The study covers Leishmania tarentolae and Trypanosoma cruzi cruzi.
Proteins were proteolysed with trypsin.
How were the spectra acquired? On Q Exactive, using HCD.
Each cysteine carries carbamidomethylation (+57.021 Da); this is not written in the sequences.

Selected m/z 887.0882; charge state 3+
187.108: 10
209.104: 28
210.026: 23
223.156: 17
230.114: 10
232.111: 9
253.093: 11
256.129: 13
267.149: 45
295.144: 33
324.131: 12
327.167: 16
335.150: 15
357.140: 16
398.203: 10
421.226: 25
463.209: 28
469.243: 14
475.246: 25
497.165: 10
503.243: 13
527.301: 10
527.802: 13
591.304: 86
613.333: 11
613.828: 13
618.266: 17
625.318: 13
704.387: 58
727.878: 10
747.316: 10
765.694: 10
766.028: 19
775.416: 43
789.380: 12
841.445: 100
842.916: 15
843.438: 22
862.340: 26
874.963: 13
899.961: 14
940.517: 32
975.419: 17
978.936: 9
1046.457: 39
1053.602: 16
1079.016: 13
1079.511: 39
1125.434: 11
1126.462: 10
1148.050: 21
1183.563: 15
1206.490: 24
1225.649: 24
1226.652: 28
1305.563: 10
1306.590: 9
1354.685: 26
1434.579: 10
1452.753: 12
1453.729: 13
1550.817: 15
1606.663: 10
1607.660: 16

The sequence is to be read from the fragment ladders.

A precursor at m/z 887.0882 with charge 3+ means a neutral mass of 2658.243 Da.

The y ladder begins at 19.018 (water plus a proton) and is read from the C-terminus:
y2 335.150: +316.132 = maybe C(+57.02) + R; order not shown
y3 463.209: +128.059 = Q
y4 591.304: +128.095 = K
y5 704.387: +113.083 = L/I
y6 841.445: +137.058 = H
y7 940.517: +99.072 = V
y8 1053.602: +113.085 = L/I
y10 1225.649: +172.047 = maybe D + G; order not shown
y11 1354.685: +129.036 = E
Last y ion to MH+: 1304.57 = a gap, not read here

Beginning at a proton (1.007), read the b ions from the N-terminus:
b2 295.144: +294.137 = maybe F + F
b4 503.243: +208.099 = maybe A + H; order not shown
b5 618.266: +115.023 = D
b6 747.316: +129.050 = E
b7 862.340: +115.024 = D
b8 975.419: +113.079 = L/I
b9 1046.457: +71.038 = A
b10 1206.490: +160.033 = C(+57.02)
b11 1305.563: +99.073 = V
b? 1606.663: +301.100 = maybe D + W; order not shown

Partial sequence: {294.137}{208.099}DEDLACVE{172.047}LVHLKQ{316.132}. L = Leu or Ile.

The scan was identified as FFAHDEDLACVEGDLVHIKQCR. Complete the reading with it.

294.137: FF, 294.137 by calculation
208.099: AH, 208.096 by calculation
172.047: GD, 172.048 by calculation
316.132: C(+57.02)R, 316.132 by calculation
Peptide mass: 2658.232 Da (calculated).

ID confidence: confident
Annotated peaks:
ion	m/z
internal AH	209.104
y3^2	232.111
internal HD	253.093
a2	267.149
b2	295.144
internal AHD	324.131
y2	335.150
y6^2	421.226
y3	463.209
a4	475.246
internal HDED	497.165
b4	503.243
y8^2	527.301
y8^2 iso1	527.802
y4	591.304
y10^2	613.333
b5	618.266
y5	704.387
b6	747.316
y6	841.445
y14^2	842.916
b7	862.340
y7	940.517
b8	975.419
b9	1046.457
y8	1053.602
y18^2	1079.016
b10	1206.490
y10	1225.649
y10 iso1	1226.652
b11	1305.563
y11	1354.685
b14	1606.663
b14 iso1	1607.660